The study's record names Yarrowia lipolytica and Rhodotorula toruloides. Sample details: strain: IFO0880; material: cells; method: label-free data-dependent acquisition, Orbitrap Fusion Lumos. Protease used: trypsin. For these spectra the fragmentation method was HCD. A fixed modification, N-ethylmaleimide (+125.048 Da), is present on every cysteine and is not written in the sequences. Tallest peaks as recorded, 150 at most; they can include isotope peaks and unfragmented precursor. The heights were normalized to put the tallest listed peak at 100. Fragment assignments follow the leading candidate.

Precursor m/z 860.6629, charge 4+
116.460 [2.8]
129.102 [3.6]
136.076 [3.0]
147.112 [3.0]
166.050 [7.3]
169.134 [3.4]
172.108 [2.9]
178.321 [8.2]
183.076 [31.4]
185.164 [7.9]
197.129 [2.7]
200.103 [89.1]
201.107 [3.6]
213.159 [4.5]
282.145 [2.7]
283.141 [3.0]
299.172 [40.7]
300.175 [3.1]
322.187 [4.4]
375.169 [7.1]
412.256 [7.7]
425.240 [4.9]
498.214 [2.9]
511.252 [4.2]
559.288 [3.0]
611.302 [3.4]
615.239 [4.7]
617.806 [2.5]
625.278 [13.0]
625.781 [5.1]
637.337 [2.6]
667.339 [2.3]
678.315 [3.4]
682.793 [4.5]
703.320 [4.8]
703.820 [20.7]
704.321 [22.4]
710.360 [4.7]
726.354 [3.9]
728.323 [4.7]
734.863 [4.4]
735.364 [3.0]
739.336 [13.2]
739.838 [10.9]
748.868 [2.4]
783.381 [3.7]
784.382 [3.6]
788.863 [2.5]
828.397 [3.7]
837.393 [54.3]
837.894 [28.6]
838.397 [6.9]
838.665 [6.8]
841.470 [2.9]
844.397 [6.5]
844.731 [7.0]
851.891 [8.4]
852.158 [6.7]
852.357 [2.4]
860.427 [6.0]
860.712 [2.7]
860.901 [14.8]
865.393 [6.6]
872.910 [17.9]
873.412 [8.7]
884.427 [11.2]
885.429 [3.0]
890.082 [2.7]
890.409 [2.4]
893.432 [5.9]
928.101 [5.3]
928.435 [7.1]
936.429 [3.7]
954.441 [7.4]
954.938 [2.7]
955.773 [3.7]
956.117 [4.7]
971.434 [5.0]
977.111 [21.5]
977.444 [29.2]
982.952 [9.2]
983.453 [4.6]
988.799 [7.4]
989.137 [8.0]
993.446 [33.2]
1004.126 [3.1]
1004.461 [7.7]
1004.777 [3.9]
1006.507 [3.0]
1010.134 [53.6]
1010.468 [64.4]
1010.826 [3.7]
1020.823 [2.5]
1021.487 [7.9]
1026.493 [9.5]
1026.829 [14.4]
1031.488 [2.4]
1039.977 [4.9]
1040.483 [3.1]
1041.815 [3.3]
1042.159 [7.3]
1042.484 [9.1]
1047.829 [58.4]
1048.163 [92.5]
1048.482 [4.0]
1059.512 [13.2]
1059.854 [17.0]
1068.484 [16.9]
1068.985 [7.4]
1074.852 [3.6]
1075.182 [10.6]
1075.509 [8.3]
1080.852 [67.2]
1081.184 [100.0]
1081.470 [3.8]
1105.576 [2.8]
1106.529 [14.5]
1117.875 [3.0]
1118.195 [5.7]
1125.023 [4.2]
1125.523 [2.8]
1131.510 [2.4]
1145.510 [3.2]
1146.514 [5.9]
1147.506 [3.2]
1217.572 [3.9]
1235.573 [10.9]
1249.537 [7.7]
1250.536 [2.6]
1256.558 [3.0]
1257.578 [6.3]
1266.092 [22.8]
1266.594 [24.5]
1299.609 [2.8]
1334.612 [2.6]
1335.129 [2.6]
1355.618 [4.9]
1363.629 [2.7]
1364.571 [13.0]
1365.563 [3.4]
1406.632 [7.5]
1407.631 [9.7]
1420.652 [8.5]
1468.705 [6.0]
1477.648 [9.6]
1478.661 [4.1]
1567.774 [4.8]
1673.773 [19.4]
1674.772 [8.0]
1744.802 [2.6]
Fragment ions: y1 = 147.112 | y2 = 375.169 | y4 = 559.288 | y6 = 783.381 | y7 = 884.427 | y8 = 1021.487 | y8++ = 511.252 | y9 = 1249.537 | y9++ = 625.278 | y10 = 1364.571 | y10++ = 682.793 | y11 = 1477.648 | y11++ = 739.336 | y12++ = 788.863 | y13 = 1673.773 | y13++ = 837.393 | y14 = 1744.802 | y14++ = 872.910 | y15++ = 954.441 | y16++ = 982.952 | y17++ = 1039.977 | y18++ = 1068.484 | y19++ = 1125.023 | y21++ = 1217.572 | y22++ = 1266.092 | y22+++ = 844.397 | y23++ = 1334.612 | y23+++ = 890.082 | y24+++ = 928.101 | y25+++ = 977.111 | y26+++ = 1010.134 | y27+++ = 1047.829 | y28+++ = 1080.852 | b2 = 200.103 | b3 = 299.172 | b4 = 412.256 | b9 = 1006.507 | y1-H2O = 129.102 | y8-NH3 = 1004.461 | y22-NH3++ = 1257.578 | b2-NH3 = 183.076 | b3-NH3 = 282.145 | a2 = 172.108 | internal-PV-CO = 169.134 | internal-VI-CO = 185.164 | internal-PV = 197.129 | internal-VI = 213.159 | internal-PGQ = 283.141 | internal-PVLD = 425.240 | internal-VM[+15.9949]NH = 498.214 | Y immonium = 136.076 | b2 13C = 201.107 | b3 13C = 300.175 | y9++ 13C = 625.781 | y11++ 13C = 739.838 | y6 13C = 784.382 | y13++ 13C = 837.894 | y13++ 13C2 = 838.397 | y22+++ 13C = 844.731 | y14++ 13C = 873.412 | y7 13C = 885.429 | y23+++ 13C = 890.409 | y24+++ 13C = 928.435 | y15++ 13C = 954.938 | y25+++ 13C = 977.444 | y16++ 13C = 983.453 | y26+++ 13C = 1010.468 | y17++ 13C = 1040.483 | y27+++ 13C = 1048.163 | y18++ 13C = 1068.985 | y28+++ 13C = 1081.184 | y19++ 13C = 1125.523 | y9 13C = 1250.536 | y22++ 13C = 1266.594 | y10 13C = 1365.563 | y11 13C = 1478.661 | y13 13C = 1674.772
Shortlist:
1) AQVIVM[+15.9949]NHPGQIGNGYAPVLDCHTAH[+15.9949]IACK: 60%
2) AQVIVMNH[+15.9949]PGQIGNGYAPVLDCHTAH[+15.9949]IACK: 10%
3) anything else: 30%
Positional isomers that this scan does not fully resolve.
Measured neutral mass: 3438.622 Da